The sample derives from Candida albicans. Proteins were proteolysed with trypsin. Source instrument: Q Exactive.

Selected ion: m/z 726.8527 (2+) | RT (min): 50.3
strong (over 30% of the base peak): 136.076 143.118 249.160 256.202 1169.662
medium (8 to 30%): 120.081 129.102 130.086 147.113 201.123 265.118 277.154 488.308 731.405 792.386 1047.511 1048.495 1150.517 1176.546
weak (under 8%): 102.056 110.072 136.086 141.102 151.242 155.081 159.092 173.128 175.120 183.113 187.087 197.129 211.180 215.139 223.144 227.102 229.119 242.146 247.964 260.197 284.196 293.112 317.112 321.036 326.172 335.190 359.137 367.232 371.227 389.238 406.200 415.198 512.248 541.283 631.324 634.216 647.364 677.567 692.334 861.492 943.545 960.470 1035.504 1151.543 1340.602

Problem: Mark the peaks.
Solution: 147.113 [y1+ +K], 260.197 [y2+ +L], 389.238 [y3+ +E], 488.308 [y4+ +V], 731.405 [y6+ +GW], 960.470 [y8+ +ND], 1047.511 [y9+ +S], 1176.546 [y10+ +E], 277.154 [b2+ +IY], 406.200 [b3+ +E], 129.102 [y1-H2O+], 130.086 [y1-NH3+], 371.227 [y3-H2O+], 249.160 [a2+], 359.137 [internal-DGW], 415.198 [internal-WVE], 102.056 [immonium E], 136.076 [immonium Y], 159.092 [immonium W]

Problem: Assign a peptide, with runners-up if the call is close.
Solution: IYESNDGWVELK - 99%

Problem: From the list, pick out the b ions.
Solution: b2 and b3.

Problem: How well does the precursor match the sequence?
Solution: Taking 726.8539 as the calculated m/z, the error equals -1.7 ppm.

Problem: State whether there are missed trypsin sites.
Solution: None present.

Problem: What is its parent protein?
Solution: Lhp1p (LHP1, A0A1D8PE36), residues 37 to 48.